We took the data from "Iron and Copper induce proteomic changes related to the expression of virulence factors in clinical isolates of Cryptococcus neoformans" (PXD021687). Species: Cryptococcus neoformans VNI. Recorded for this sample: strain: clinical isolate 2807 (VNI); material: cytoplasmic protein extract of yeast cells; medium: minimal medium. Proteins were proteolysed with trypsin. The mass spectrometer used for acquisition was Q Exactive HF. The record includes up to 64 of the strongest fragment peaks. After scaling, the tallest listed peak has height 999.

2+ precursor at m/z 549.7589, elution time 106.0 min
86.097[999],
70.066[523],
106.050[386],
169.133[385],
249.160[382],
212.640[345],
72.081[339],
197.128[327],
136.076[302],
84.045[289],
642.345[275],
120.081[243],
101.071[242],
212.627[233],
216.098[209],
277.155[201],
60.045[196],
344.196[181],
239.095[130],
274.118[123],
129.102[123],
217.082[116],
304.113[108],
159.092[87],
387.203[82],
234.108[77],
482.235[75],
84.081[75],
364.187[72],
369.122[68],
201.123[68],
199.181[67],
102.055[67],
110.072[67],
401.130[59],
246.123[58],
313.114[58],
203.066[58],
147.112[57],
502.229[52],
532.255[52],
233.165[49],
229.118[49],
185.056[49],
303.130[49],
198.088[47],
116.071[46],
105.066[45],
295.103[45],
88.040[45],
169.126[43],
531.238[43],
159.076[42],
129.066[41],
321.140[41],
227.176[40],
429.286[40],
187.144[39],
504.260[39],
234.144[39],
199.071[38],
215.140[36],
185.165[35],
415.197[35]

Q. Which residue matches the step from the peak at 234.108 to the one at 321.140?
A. Between the peaks lies a gap of 87.032, matching serine (S), for which the residue mass is 87.032.

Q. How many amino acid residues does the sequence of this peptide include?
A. Its length is 9 residues.

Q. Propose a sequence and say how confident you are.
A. YLSWLDSQS
ID confidence: almost certain, 99%

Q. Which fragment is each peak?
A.
Imm-S	60.045
Imm-Q-NH3	84.045
Imm-L/I	86.097
y1-H2O	88.040
Imm-Q	101.071
y1	106.050
Imm-Y	136.076
Imm-W	159.092
y2-H2O	216.098
y2-NH3	217.082
y2	234.108
a2	249.160
b2	277.155
y3-H2O	303.130
y3-NH3	304.113
y3	321.140
b3	364.187
internal LSW	387.203
internal WLD	415.197
internal SWLD	502.229
y5-H2O	531.238
b4-H2O	532.255